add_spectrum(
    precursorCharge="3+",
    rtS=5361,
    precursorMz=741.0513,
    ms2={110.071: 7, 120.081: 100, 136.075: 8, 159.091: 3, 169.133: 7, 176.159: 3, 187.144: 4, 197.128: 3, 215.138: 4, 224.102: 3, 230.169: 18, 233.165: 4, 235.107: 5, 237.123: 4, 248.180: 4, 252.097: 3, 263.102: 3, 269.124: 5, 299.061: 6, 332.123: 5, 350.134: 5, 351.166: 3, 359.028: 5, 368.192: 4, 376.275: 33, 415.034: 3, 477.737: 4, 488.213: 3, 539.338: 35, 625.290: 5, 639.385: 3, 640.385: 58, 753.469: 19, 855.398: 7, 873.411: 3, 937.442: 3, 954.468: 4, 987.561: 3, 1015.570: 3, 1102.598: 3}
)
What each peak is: imm F = 120.081 | imm Y = 136.075 | internal PV-CO = 169.133 | internal LT-CO = 187.144 | internal PV = 197.128 | internal LT = 215.138 | intact tag = 230.169 | internal FS = 235.107 | b(3)-NH3 = 252.097 | internal DF = 263.102 | b(3) = 269.124 | internal FSD-H2O = 332.123 | internal FSD = 350.134 | b(4)-NH3 = 351.166 | b(4) = 368.192 | y(1) = 376.275 | y(2) = 539.338 | b(7) = 625.290 | y(3) = 640.385 | y(4) = 753.469 | b(9)-H2O = 855.398 | b(9) = 873.411 | b(10)-H2O = 954.468 | y(6) = 1015.570 | y(7) = 1102.598
Top candidate: NGPVEGAFTVFSDFLTYK[TMT6plex] (confidence 0.99)
Modifications: a TMT 6/10/11-plex tag on K18 | Theoretical neutral mass: 2220.1306 Da | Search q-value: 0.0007 | Source protein: Cathepsin B (Ctsb, P10605) | Species: Mus musculus | Order not fixed by the main ion series: N1-P3, E5-A7, F8-T9, V10-F11, D13-F14

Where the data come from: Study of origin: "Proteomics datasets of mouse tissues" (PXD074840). Origin (species): Mus musculus. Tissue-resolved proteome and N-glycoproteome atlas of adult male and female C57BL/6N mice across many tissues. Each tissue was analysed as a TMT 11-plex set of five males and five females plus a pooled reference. Sample conditions: strain: C57BL/6N; sex: male and female mixed in TMT set. The enzyme used for digestion was trypsin. Peptides were fragmented with HCD and the spectra were recorded on Orbitrap Exploris 240.